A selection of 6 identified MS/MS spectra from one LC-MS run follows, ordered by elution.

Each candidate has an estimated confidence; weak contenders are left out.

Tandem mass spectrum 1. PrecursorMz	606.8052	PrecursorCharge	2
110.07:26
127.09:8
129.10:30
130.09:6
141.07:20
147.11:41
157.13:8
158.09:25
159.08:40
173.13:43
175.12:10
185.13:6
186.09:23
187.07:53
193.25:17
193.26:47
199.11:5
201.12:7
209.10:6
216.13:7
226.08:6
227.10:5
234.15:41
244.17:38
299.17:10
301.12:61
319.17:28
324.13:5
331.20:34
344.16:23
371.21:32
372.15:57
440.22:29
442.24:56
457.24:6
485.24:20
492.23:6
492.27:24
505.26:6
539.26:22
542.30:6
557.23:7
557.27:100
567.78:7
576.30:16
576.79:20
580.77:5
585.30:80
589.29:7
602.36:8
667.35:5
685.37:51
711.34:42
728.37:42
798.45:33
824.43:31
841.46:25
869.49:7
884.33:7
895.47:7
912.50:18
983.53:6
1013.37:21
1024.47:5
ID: GENALK[+43.0058]DAHSK
Confidence: 98%
Also possible: none
Precursor mass error: +5.3 ppm
Protein: Keratin, type II cytoskeletal 4 (KRT4, P19013)
Protein positions: 390-400
Stretches of unproven order: G1-E2
Explained peaks:
ion	m/z
immonium H	110.07
y1-H2O	129.10
y1-NH3	130.09
y1	147.11
internal-AL-CO	157.13
internal-NA-CO	158.09
a2	159.08
internal-AL	185.13
internal-NA	186.09
b2	187.07
internal-AH	209.10
y2-H2O	216.13
y2	234.15
internal-NAL	299.17
b3	301.12
internal-DAH	324.13
a4	344.16
y3	371.21
b4	372.15
y4	442.24
a5	457.24
b5	485.24
y9-NH3 2+	505.26
y5-H2O	539.26
y5	557.27
y6-NH3	711.34
y6	728.37
y7-NH3	824.43
y7	841.46
y8-NH3	895.47
y8	912.50

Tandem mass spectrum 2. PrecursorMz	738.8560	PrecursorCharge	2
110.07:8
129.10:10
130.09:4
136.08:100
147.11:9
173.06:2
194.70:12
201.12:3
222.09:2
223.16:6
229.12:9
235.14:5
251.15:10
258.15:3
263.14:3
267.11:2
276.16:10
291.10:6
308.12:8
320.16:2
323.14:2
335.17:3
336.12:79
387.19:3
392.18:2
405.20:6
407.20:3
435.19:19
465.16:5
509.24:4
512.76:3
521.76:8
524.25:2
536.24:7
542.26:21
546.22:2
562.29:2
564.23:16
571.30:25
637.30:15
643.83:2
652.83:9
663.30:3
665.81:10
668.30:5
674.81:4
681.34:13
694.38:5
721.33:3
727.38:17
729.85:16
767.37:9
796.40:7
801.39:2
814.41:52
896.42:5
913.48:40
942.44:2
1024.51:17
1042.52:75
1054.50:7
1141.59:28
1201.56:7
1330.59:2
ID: DGYVEVSGKHEEK
Confidence: 99%
Also possible: none
Precursor mass error: +5.6 ppm
Protein: Heat shock protein beta-8 (HSPB8, Q9UJY1)
Protein positions: 116-128
Stretches of unproven order: G8-K9
Explained peaks:
ion	m/z
immonium H	110.07
y1-H2O	129.10
y1-NH3	130.09
immonium Y	136.08
y1	147.11
b2	173.06
internal-VE-CO	201.12
internal-VE	229.12
internal-YV-CO	235.14
y2-H2O	258.15
internal-YV	263.14
internal-HE	267.11
y2	276.16
a3	308.12
internal-GYV	320.16
b3	336.12
y3-H2O	387.19
internal-YVE	392.18
y3	405.20
a4	407.20
b4	435.19
y9-H2O 2+	512.76
y9 2+	521.76
y4-H2O	524.25
a5	536.24
y4	542.26
b5-H2O	546.22
y10-H2O 2+	562.29
b5	564.23
y10 2+	571.30
y11-H2O 2+	643.83
y11 2+	652.83
b6	663.30
b12 2+	665.81
y12 2+	681.34
y6	727.38
prec-H2O 2+	729.85
y7-H2O	796.40
y7	814.41
y8	913.48
y9-H2O	1024.51
y9	1042.52
b10-H2O	1054.50
y10	1141.59
b11	1201.56
b12	1330.59

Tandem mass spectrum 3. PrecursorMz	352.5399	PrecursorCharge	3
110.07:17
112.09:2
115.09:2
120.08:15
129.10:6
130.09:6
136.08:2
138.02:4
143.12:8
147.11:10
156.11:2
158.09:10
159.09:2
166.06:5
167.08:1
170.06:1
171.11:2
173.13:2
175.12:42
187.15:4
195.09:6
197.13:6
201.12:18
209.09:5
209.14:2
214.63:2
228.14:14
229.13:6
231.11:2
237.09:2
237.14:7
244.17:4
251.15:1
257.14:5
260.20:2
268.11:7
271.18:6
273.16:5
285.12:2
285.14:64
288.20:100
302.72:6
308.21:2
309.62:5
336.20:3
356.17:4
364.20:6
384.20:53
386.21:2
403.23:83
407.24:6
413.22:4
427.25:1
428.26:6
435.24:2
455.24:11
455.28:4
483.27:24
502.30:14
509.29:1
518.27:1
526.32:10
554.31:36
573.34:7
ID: FHVVAVDLR
Confidence: 99%
Also possible: none
Precursor mass error: +5.2 ppm
Protein: Epoxide hydrolase 3 (EPHX3, Q9H6B9)
Protein positions: 124-132
Stretches of unproven order: F1-H2
Explained peaks:
ion	m/z
immonium H	110.07
immonium R-NH3	112.09
immonium F	120.08
internal-VA-CO	143.12
y1-NH3	158.09
internal-VA	171.11
y1	175.12
internal-HV-CO	209.14
internal-HV	237.14
a2	257.14
y2-NH3	271.18
b2	285.14
y2	288.20
internal-HVV	336.20
b3	384.20
y3-NH3	386.21
y3	403.23
internal-HVVA	407.24
a4	455.28
b4	483.27
y4	502.30
a5	526.32
b5	554.31
y5	573.34

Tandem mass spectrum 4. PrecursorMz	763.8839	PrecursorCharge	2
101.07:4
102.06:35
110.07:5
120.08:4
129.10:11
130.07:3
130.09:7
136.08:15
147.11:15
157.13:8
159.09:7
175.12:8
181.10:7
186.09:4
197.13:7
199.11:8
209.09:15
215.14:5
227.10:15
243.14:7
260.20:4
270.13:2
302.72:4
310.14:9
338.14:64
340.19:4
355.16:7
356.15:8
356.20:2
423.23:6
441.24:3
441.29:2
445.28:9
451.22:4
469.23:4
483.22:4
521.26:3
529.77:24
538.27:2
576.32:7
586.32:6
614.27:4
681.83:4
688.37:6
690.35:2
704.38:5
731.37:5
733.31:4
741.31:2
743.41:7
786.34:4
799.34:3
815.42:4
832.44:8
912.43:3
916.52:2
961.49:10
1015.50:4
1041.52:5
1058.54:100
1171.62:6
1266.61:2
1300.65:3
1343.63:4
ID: Q[+0.9840]PELPEQQMGQLK
Confidence: 99%
Also possible: none
Precursor mass error: +5.6 ppm
Protein: Involucrin (IVL, P07476)
Protein positions: 302-314
Stretches of unproven order: Q1-P2, G10-Q11
Explained peaks:
ion	m/z
immonium Q	101.07
a1	102.06
y1-H2O	129.10
y1-NH3	130.09
y1	147.11
internal-GQ	186.09
a2	199.11
b2-H2O	209.09
internal-EL-CO	215.14
b2	227.10
internal-EL	243.14
y2	260.20
b3-H2O	338.14
internal-PEL	340.19
internal-PEQ	355.16
b3	356.15
a4	441.24
y4	445.28
b4-H2O	451.22
b4	469.23
internal-PEQQ	483.22
y9-NH3 2+	521.26
y9 2+	529.77
y5	576.32
y10 2+	586.32
internal-PEQQM	614.27
y6	704.38
y7-NH3	815.42
y7	832.44
y8	961.49
y9-NH3	1041.52
y9	1058.54
y10	1171.62
y11	1300.65

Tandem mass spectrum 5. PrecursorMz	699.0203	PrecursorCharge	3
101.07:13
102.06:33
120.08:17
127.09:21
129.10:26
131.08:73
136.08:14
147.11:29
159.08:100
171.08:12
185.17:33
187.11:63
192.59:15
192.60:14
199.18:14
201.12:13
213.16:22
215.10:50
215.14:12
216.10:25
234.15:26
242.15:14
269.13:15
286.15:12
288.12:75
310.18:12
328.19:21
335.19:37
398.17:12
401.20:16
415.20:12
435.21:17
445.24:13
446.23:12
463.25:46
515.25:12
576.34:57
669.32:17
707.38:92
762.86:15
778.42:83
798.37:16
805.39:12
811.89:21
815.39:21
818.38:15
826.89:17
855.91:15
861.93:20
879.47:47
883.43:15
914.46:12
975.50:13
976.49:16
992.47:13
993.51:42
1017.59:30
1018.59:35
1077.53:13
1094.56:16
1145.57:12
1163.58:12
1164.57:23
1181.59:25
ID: SAELNK[+43.0058]EVSTNTAMIQTSK
Confidence: 99%
Also possible: none
Precursor mass error: +6.1 ppm
Protein: Keratin, type I cytoskeletal 13 (KRT13, P13646)
Protein positions: 300-318
Stretches of unproven order: S1-A2, K6-E7
Explained peaks:
ion	m/z
immonium Q	101.07
immonium E	102.06
y1-H2O	129.10
a2	131.08
y1	147.11
b2	159.08
internal-VS	187.11
internal-TN	216.10
y2	234.15
internal-IQ	242.15
internal-NK[+43.0058]	286.15
b3	288.12
y3	335.19
b4	401.20
internal-NK[+43.0058]E	415.20
y4-H2O	445.24
y4-NH3	446.23
y4	463.25
b5	515.25
y5	576.34
b6-NH3	669.32
y6	707.38
y7	778.42
b7-NH3	798.37
b7	815.39
y8	879.47
b8	914.46
y9-H2O	975.50
y9-NH3	976.49
y9	993.51
y10-NH3	1077.53
y10	1094.56
y11-H2O	1163.58
y11-NH3	1164.57
y11	1181.59

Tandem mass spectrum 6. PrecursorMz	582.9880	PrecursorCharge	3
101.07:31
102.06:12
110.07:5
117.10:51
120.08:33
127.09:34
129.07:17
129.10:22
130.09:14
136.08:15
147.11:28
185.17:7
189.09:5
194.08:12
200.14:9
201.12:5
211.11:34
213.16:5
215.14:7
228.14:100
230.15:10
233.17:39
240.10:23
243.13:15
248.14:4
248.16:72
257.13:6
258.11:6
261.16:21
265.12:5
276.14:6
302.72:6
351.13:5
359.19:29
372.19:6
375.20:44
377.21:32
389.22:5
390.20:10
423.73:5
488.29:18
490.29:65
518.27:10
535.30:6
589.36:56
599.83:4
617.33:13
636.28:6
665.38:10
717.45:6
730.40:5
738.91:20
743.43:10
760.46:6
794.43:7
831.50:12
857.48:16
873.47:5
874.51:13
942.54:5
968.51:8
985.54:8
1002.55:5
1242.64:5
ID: VQFLEQQNK[+43.0058]VLETK
Confidence: 99%
Also possible: none
Precursor mass error: +6.3 ppm
Protein: Keratin, type II cytoskeletal 4 (KRT4, P19013)
Protein positions: 155-168
Stretches of unproven order: V1-Q2
Explained peaks:
ion	m/z
immonium Q	101.07
immonium E	102.06
immonium F	120.08
y1-H2O	129.10
y1-NH3	130.09
y1	147.11
internal-VL-CO	185.17
a2	200.14
b2-NH3	211.11
internal-VL	213.16
internal-LE-CO	215.14
b2	228.14
y2-H2O	230.15
internal-FL-CO	233.17
internal-EQ-H2O	240.10
internal-LE	243.13
internal-QF-CO	248.14
y2	248.16
internal-QQ	257.13
internal-EQ	258.11
internal-FL	261.16
internal-QF	276.14
y3-H2O	359.19
internal-FLE-H2O	372.19
b3	375.20
y3	377.21
internal-QFL	389.22
internal-FLE	390.20
b4	488.29
y4	490.29
internal-QFLE	518.27
y5	589.36
b5	617.33
y6-NH3	743.43
y6	760.46
y7-NH3	857.48
y7	874.51
y8-NH3	985.54
y8	1002.55
y10-NH3	1242.64

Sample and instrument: Organism of origin: Homo sapiens. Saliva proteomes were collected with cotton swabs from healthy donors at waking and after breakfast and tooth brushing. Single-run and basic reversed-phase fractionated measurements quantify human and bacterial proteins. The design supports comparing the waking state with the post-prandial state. Protease used: trypsin. The spectra were recorded with HCD fragmentation.